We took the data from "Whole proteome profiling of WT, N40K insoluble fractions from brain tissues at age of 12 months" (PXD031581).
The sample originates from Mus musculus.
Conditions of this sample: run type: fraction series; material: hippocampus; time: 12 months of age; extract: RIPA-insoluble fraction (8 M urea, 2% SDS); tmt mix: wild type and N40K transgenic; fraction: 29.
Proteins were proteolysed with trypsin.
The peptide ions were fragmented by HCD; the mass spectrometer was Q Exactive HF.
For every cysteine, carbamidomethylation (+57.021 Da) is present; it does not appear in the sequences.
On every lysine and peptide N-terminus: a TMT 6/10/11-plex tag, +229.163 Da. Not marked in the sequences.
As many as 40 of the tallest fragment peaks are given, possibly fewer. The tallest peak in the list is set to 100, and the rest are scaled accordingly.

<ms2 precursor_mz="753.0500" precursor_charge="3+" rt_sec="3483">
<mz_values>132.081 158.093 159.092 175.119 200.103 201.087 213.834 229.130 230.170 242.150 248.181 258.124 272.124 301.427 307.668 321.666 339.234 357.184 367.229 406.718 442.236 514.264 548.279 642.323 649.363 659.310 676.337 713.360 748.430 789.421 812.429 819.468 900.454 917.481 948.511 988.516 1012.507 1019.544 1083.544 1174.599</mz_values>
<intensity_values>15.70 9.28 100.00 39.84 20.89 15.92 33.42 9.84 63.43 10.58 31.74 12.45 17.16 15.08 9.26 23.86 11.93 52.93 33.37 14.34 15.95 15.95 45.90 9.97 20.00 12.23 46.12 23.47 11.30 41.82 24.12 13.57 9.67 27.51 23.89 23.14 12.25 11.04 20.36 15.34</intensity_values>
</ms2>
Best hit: HM(+15.99)QAVAEAWAQLQGSSAAR - confident
Calculated monoisotopic mass: 2256.1272 Da
Cleavages seen: 14 of 18
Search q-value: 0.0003
From protein: Spectrin beta chain (Sptbn2, Q68FG2)
Residues: 1881-1899
Taxon: Mus musculus
Matched peaks: Imm-W (159.092); intact tag (230.170); b4²⁺ (357.184); y7 (676.337); y6 (548.279); y8 (789.421); y1 (175.119); b1 (367.229); y9 (917.481); b5 (812.429); b7-CH4SO (948.511); b3²⁺ (321.666); b4 (713.360); y10 (988.516); int QA (200.103); b8 (1083.544); b4-CH4SO (649.363); int AEA (272.124); b6²⁺ (442.236); b2 (514.264); int AE (201.087); y11 (1174.599); b5²⁺ (406.718); b6-CH4SO (819.468); int AW (258.124); b7 (1012.507); y7-NH3 (659.310); a1 (339.234); b5-CH4SO (748.430); b8-CH4SO (1019.544); int QL (242.150); b3 (642.323); y2-NH3 (229.130); y9-NH3 (900.454); y1-NH3 (158.093)